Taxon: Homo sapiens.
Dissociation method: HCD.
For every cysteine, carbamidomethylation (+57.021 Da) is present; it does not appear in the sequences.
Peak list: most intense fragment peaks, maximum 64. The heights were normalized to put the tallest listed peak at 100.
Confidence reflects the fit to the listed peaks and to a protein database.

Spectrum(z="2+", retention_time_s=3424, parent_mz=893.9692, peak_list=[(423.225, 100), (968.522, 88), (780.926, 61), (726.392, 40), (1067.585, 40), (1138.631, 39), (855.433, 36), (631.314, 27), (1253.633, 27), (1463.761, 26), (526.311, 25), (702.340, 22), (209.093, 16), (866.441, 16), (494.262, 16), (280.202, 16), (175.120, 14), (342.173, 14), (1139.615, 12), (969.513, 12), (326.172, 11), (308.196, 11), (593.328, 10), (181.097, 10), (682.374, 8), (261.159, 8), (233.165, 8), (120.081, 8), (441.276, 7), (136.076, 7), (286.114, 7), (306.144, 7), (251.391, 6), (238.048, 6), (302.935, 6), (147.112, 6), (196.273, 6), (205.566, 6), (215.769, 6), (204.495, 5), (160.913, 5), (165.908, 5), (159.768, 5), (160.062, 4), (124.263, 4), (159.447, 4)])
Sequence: EPPPLDAVIEAEHTLR [0.99]
Modifications: none; Molecular formula: C79H127N21O26; Theoretical neutral mass: 1785.9261 Da; Precursor error: -1.3 ppm; Share of listed intensity explained: 68%; Protein: ATP-dependent RNA helicase A (DHX9, Q08211); Protein positions: 822-837; Precursor neutral mass: 1785.924 Da; Order not fixed by the main ion series: E1-P2, P3-D6, A11-E12, H13-L15
Identified fragments: 175.12 (y1); 209.09 (b2-H2O); 306.14 (b3-H2O); 308.20 (int(PPL)); 326.17 (int(PLD)); 423.23 (int(PPLD)); 494.26 (int(PPLDA)); 526.31 (y4); 593.33 (int(PPLDAV)); 631.31 (b6-H2O); 702.34 (b7-H2O); 726.39 (y6); 780.93 (y14++); 855.43 (y7); 968.52 (y8); 1067.59 (y9); 1138.63 (y10)